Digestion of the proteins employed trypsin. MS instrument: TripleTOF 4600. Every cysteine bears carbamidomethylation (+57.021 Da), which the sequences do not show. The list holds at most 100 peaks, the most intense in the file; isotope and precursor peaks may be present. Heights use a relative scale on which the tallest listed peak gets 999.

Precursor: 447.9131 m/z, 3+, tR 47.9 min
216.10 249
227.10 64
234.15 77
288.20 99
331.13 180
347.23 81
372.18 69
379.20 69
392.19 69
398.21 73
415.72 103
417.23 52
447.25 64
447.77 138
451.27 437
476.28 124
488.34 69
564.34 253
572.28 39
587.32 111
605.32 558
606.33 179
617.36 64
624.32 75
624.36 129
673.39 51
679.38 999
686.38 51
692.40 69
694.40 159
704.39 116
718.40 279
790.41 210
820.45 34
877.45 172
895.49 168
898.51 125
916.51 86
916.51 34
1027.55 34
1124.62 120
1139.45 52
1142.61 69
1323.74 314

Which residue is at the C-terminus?
That is lysine (K).

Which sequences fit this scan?
* AKPEPTIEELSK, very high

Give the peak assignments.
[(234.15, "y2"), (347.23, "y3"), (476.28, "y4"), (605.32, "y5"), (718.40, "y6"), (916.51, "y8"), (1142.61, "y10"), (587.32, "y5-H2O"), (898.51, "y8-H2O"), (1027.55, "y9-H2O"), (606.33, "b6-H2O")]